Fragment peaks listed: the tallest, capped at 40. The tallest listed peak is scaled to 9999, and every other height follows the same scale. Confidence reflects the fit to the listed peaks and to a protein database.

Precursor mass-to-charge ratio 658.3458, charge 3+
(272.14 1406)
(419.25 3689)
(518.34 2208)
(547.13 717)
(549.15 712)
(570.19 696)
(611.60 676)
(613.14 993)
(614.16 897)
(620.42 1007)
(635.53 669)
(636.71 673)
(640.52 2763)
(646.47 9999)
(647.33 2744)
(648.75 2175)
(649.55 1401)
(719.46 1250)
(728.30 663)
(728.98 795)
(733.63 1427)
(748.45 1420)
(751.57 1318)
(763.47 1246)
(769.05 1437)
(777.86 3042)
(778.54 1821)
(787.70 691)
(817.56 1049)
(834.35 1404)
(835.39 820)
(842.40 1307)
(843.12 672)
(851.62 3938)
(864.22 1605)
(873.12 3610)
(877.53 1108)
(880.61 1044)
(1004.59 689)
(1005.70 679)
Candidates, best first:
1. EVKPLAIETDETEVFPR [very strong, 99%]
Modifications: none
Chemical formula: C88H141N21O30
Error: +0.1 ppm
Intensity explained: 48%
Cleavages seen: 8 of 16
Organism: Butyrivibrio fibrisolvens
Precursor neutral mass: 1972.016 Da
Residues the ladder does not order: E1-V2, K3-I7, T9-D10, T12-E13, P16-R17
Fragment assignments:
| m/z | ion |
|---|---|
| 272.14 | y2 |
| 419.25 | y3 |
| 518.34 | y4 |
| 748.45 | y6 |
| 877.53 | y7 |
| 547.13 | y9^2+ |
| 873.12 | y15^2+ |
| 751.57 | b7 |
| 880.61 | b8 |
| 728.30 | b13^2+ |
| 777.86 | b14^2+ |
| 851.62 | b15^2+ |
| 864.22 | y15-H2O^2+ |
| 620.42 | b6-H2O |
| 733.63 | b7-H2O |
| 719.46 | b13-H2O^2+ |
| 769.05 | b14-H2O^2+ |
| 842.40 | b15-H2O^2+ |

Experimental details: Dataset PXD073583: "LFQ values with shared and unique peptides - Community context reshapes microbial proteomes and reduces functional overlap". Experimental condition: medium: YCFA medium. Cleaved with trypsin. The technique used to fragment the peptides was CID. The fragment scans are low resolution (about ±0.5 m/z).